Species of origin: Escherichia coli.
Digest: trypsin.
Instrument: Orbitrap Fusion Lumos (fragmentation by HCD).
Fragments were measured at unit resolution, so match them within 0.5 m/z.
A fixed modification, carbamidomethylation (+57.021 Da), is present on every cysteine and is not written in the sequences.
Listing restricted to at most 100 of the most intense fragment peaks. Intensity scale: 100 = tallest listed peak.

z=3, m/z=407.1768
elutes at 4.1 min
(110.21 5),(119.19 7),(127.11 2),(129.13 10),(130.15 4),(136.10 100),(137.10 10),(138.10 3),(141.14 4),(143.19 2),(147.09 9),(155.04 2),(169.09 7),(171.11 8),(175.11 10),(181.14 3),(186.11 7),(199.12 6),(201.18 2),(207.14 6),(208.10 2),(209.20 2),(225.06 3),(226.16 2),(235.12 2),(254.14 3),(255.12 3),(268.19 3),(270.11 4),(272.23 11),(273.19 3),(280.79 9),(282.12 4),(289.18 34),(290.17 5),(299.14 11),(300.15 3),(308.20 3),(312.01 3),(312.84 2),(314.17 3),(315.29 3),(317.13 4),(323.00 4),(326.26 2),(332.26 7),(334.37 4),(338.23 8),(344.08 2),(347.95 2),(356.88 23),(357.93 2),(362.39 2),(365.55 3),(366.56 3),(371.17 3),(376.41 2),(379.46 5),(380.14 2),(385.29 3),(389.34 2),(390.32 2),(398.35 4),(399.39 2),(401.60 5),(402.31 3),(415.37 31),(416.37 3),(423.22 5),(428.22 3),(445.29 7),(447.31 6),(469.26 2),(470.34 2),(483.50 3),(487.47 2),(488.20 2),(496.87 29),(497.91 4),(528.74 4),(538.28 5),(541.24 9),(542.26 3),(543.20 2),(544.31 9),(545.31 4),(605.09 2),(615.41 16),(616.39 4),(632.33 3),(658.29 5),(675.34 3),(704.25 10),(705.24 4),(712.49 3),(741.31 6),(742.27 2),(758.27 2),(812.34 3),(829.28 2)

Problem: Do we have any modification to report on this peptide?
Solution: Yes (oxidation on M4).

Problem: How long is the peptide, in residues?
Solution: Length: 9 residues.

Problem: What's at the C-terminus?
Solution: Arginine, written R.

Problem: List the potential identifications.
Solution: YYAM(ox)DRDNR (99%)

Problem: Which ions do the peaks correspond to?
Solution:
175.11 y1+
289.18 y2+
280.79 y4++
675.34 y5+
338.23 y5++
299.14 a2+
136.10 imm Y

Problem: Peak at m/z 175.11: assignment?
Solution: The signal at m/z 175.11 is annotated y1+: the last residue (R), charge 1+.

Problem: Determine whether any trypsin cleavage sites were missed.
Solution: 1, located after R6.